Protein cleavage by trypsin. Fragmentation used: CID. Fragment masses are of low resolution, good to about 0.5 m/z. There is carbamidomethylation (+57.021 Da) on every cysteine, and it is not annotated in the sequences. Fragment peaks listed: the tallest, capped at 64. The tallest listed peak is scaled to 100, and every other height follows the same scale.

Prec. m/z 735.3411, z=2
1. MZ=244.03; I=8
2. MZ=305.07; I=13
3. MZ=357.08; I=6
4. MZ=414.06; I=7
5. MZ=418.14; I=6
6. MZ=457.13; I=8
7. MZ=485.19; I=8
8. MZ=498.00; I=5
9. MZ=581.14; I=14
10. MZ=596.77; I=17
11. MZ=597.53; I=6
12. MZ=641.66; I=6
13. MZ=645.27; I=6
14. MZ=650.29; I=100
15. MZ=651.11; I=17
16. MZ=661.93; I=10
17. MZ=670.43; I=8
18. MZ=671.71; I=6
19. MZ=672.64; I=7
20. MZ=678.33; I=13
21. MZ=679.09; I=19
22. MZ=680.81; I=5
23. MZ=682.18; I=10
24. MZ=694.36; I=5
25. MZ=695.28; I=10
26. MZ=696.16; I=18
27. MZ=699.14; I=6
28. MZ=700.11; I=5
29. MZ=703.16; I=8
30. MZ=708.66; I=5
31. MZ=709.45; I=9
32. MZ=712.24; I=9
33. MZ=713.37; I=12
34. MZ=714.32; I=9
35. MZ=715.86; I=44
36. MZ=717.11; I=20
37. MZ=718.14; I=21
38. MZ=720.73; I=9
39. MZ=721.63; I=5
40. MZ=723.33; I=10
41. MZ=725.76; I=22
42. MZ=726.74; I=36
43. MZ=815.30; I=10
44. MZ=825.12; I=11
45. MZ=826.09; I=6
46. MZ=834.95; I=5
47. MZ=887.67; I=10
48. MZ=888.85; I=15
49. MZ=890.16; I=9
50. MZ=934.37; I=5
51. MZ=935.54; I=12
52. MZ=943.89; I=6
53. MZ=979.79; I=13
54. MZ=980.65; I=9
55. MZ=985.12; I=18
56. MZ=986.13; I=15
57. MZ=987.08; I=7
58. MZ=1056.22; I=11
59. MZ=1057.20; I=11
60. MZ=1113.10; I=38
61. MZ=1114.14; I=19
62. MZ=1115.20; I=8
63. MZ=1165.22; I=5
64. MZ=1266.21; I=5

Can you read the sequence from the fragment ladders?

A neutral mass of 1468.668 Da follows from the precursor at m/z 735.3411 with charge 2+.

y series, C-terminal end first, starting from the mass of water plus a proton (19.018):
y(n) 305.07: +286.05 = an unresolved gap
y(n) 418.14: +113.07 = L/I
y(n) 581.14: +163.00 = Y
y(n) 696.16: +115.02 = D
y(n) 825.12: +128.96 = E
y(n) 985.12: +160.00 = C(+57.02)
y(n) 1056.22: +71.10 = A
y(n) 1113.10: +56.88 = G
From the final y ion to the full peptide (MH+): 356.57 = an unresolved gap

b series | from N-terminus | start H+ (1.007):
b(n) 357.08: +356.07 = an unresolved gap
b(n) 414.06: +56.98 = G
b(n) 485.19: +71.13 = A
b(n) 645.27: +160.08 = C(+57.02)
b(n) 1165.22: +519.95 = an unresolved gap
b(n) 1266.21: +100.99 = T
Whole peptide (MH+, less water) minus the last b ion: 185.45 = tentatively A + N, or G + K/Q, order unknown

Partial sequence: <gap 356.07>GACEDYLT<gap 185.45>. I and L are not distinguished.

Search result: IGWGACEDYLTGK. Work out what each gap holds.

- IGW: calculated 356.185, observed 356.07
- GK: calculated 185.116, observed 185.45
Total: 1468.666 Da calculated, 1468.668 Da from the precursor.

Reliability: 0.99
Annotation:
| m/z | ion |
|---|---|
| 305.07 | y3 |
| 357.08 | b3 |
| 414.06 | b4 |
| 418.14 | y4 |
| 457.13 | a5 |
| 485.19 | b5 |
| 581.14 | y5 |
| 645.27 | b6 |
| 650.29 | y11 2+ |
| 679.09 | y6-NH3 or y12 2+ |
| 696.16 | y6 |
| 825.12 | y7 |
| 826.09 | y7 13C |
| 985.12 | y8 |
| 1056.22 | y9 |
| 1113.10 | y10 |
| 1114.14 | y10 13C |
| 1165.22 | b10 |
| 1266.21 | b11 |